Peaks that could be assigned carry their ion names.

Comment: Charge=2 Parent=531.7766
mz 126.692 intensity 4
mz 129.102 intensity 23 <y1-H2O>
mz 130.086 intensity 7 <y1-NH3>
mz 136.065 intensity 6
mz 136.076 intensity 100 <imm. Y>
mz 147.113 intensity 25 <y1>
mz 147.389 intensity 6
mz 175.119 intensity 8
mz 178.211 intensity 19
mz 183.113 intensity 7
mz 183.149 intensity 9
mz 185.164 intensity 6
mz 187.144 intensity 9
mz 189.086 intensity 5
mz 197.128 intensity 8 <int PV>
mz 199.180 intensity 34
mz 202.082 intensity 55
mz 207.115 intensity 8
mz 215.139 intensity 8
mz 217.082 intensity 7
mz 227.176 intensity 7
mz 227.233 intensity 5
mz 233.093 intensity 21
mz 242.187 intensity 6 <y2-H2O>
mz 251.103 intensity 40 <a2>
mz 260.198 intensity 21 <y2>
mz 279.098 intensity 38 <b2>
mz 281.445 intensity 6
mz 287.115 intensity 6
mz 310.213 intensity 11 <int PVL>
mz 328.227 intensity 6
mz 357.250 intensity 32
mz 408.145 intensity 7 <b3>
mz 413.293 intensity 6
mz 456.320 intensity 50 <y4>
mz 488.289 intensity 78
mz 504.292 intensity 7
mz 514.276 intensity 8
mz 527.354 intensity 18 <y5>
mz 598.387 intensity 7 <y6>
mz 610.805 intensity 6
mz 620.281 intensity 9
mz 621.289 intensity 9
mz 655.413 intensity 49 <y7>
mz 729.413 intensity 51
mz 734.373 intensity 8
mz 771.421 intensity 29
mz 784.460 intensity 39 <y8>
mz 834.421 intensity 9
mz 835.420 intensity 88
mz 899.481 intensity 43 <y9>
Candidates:
#1 YDEGAAPVLK | confident, 99%
Molecular formula: C48H75N11O16 | Precursor mass error: -0.6 ppm | Stretches of unproven order: P7-V8

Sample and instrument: Species in the dataset: Spodoptera frugiperda and Trichoplusia ni. Sample conditions: strain: High Five; material: cells; extract: tryptic peptides, high pH reversed-phase prefractionated; method: MaxQuant Andromeda peak list, HCD FTMS. Proteins were digested with trypsin. Charge deconvolution was applied to those fragments whose charge was readable.